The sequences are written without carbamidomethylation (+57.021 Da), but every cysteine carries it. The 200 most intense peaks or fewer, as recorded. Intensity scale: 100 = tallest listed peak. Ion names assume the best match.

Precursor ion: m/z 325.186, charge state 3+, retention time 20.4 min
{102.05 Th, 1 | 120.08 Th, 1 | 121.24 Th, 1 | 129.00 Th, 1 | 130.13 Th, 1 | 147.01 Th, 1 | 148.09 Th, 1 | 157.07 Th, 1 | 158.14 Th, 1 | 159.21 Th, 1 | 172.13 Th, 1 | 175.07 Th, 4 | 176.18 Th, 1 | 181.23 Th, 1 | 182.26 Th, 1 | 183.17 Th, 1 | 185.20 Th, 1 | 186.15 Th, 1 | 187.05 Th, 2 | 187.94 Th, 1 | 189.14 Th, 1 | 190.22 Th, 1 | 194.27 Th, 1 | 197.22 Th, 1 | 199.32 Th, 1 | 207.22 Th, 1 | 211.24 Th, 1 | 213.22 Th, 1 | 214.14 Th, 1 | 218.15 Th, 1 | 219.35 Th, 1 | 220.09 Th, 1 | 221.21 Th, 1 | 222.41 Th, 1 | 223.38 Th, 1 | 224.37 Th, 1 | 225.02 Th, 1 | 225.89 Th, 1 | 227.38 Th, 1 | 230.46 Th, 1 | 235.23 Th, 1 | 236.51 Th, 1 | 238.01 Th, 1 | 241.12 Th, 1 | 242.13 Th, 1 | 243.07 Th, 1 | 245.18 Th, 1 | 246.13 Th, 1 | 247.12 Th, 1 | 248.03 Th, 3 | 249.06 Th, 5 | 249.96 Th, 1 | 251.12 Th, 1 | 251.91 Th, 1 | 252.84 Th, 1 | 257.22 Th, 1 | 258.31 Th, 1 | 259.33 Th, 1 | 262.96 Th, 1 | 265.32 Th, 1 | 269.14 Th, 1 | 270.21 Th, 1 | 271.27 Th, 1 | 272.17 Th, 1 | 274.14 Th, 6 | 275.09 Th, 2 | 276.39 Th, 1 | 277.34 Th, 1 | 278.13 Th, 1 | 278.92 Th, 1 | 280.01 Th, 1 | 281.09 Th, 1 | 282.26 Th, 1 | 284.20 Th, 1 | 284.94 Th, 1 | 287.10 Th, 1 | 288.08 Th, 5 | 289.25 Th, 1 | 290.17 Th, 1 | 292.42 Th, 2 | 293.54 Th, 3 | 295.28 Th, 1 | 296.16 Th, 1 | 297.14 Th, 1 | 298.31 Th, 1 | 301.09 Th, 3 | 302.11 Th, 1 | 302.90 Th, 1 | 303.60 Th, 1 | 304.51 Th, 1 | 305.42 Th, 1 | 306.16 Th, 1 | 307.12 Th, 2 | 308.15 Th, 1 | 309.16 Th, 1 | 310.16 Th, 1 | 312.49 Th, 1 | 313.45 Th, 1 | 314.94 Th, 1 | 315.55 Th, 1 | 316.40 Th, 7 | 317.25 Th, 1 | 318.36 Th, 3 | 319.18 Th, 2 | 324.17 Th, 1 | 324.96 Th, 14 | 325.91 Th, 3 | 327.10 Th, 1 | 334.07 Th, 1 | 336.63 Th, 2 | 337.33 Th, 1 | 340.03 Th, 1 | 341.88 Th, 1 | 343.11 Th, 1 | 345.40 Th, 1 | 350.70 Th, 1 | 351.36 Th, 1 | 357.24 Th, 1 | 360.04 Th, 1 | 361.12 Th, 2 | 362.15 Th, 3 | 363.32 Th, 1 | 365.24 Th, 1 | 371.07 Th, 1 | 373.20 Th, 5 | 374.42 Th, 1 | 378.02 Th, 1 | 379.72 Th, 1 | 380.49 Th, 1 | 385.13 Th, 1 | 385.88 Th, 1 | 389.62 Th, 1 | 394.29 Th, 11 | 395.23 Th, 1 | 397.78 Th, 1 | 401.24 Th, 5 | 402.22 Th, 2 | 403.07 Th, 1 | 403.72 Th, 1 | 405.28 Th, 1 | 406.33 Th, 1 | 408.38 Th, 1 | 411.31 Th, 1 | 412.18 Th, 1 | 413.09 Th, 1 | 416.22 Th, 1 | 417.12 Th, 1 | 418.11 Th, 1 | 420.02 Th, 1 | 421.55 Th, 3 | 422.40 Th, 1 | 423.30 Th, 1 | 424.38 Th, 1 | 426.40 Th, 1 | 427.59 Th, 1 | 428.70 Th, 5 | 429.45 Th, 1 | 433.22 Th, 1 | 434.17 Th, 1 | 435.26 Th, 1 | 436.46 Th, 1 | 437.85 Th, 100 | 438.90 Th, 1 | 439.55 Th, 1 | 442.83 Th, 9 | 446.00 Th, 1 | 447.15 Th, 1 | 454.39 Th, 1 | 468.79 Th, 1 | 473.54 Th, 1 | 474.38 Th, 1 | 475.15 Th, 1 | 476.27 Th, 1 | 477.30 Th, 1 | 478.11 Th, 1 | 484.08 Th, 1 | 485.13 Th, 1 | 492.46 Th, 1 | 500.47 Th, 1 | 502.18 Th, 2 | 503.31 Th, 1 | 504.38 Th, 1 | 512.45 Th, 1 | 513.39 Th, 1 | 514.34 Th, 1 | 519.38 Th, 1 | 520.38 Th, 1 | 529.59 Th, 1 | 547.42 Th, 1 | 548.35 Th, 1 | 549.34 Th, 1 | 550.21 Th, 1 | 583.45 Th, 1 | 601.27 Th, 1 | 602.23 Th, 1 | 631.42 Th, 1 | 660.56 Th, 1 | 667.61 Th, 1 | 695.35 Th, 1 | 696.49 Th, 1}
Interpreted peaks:
175.07  y1
274.14  y2
373.20  y3
316.40  y5^2
394.29  y6^2
437.85  y7^2
187.05  b2
301.09  b5^2
428.70  y7-H2O^2
Best match: VSREEVVR
Assignment confidence: 0.99
Mods: none; Formula: C40H72N14O14; Theoretical neutral mass: 972.5352 Da; Matched intensity: 51%; Backbone bonds with an ion: 6 of 7; Measured neutral mass: 972.536 Da; Residues whose order the peaks leave open: none

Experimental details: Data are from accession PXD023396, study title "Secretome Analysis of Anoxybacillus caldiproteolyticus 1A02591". The specimen is from Thermaerobacillus caldiproteolyticus. Recorded for this sample: strain: 1A02591; material: culture supernatant (secretome); medium: casein medium (0.3% casein, 0.2% yeast extract, artificial seawater, pH 7.5); time: 12 h growth at 55°C; extract: TCA/acetone precipitated proteins, trypsin digest; genome: JAEILW000000000. The peptides result from digestion with trypsin. These are CID spectra acquired on LTQ Orbitrap Elite. Fragment masses are of low resolution, good to about 0.5 m/z.